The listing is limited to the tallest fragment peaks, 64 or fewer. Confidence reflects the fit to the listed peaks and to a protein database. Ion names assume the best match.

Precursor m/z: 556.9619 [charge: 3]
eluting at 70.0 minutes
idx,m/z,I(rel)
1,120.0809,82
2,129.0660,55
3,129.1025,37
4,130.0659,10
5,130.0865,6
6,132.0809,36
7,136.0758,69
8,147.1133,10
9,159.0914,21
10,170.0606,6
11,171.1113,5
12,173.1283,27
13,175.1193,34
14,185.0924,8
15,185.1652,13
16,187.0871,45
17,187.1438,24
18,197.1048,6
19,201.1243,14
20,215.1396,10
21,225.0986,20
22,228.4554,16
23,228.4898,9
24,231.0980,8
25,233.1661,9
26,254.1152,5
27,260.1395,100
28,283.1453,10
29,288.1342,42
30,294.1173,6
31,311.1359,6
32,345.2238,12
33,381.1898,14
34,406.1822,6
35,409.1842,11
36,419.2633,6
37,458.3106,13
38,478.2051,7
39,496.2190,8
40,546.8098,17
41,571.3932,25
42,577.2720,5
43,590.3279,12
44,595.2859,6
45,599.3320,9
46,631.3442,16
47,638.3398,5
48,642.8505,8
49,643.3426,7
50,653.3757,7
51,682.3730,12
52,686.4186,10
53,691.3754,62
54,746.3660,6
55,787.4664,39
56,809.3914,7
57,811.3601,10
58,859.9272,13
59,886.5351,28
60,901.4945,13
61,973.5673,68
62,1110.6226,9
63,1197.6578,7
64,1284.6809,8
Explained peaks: {"175.1193": "y1 +R", "345.2238": "y3 +GI", "458.3106": "y4 +L", "571.3932": "y5 +I", "686.4186": "y6 +D", "787.4664": "y7 +T", "886.5351": "y8 +V", "973.5673": "y9 +S", "1110.6226": "y10 +H", "1197.6578": "y11 +S", "599.3320": "y11²⁺", "1284.6809": "y12 +S", "642.8505": "y12²⁺", "691.3754": "y13²⁺ +P", "288.1342": "b2 +TW", "546.8098": "y10-H2O²⁺", "590.3279": "y11-H2O²⁺", "682.3730": "y13-H2O²⁺", "260.1395": "a2", "171.1113": "internal LG", "173.1283": "internal VT-CO", "185.0924": "internal PS", "197.1048": "internal SH-CO", "201.1243": "internal VT", "225.0986": "internal SH", "409.1842": "internal PSSH", "595.2859": "internal PSSHSV", "159.0914": "W immonium"}
Call: TWPSSHSVTDILGIR (prob. 0.99)
Calculated monoisotopic mass: 1667.8631 Da
Matched intensity: 51%
Backbone bonds with an ion: 12 of 14
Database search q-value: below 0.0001
Residues the ladder does not order: T1-W2, G13-I14

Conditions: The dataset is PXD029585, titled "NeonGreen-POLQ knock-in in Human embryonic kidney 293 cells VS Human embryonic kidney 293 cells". Species: Homo sapiens. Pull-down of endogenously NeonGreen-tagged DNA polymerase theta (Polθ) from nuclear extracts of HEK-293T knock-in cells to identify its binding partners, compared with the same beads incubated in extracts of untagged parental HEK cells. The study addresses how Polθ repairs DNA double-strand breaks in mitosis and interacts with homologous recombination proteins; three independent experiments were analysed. Conditions of this sample: strain: HEK-293T; material: nuclear extract; extract: mNeonGreen-Trap immunoprecipitation. Digestion enzyme: trypsin. Tandem mass spectra were obtained on Orbitrap Exploris 480 by means of HCD fragmentation.